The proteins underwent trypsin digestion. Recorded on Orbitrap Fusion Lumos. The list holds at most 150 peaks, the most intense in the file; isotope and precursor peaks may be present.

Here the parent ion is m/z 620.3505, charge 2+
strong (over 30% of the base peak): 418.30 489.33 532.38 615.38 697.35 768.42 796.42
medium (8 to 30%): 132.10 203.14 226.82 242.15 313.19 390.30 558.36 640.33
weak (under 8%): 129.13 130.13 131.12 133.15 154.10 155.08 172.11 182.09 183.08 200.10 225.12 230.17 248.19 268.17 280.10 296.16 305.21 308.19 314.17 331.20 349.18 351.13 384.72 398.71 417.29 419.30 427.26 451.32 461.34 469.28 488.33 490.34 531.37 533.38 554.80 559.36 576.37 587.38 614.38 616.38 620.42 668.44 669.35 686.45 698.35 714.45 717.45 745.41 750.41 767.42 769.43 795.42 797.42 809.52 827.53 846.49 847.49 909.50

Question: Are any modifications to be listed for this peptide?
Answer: Yes, it has a TMTpro tag on the N-terminus and trioxidation on C3.

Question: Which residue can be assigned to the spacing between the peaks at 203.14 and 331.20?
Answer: gap=128.06; residue=glutamine (Q); residue mass=128.06

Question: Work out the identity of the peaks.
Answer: 203.14: y2+ +AL, 331.20: y3+ +Q, 418.30: b1+ +[+304.2071]-I, 489.33: b2+ +A, 640.33: b3+ +C[+47.9847], 697.35: b4+ +G, 796.42: b5+ +V, 909.50: b6+ +I, 313.19: y3-H2O+, 314.17: y3-NH3+, 427.26: y4-NH3+, 390.30: a1+, 461.34: a2+, 669.35: a4+, 768.42: a5+, 172.11: internal QA-CO, 200.10: internal QA, 242.15: internal IQ, 305.21: tag ion, 129.13: reporter, 130.13: reporter, 133.15: reporter, 419.30: b1+ isotope, 490.34: b2+ isotope, 698.35: b4+ isotope, 769.43: a5+ isotope, 797.42: b5+ isotope

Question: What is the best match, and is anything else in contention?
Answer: [+304.2071]-IAC[+47.9847]GVIQAL
Certainty: 90%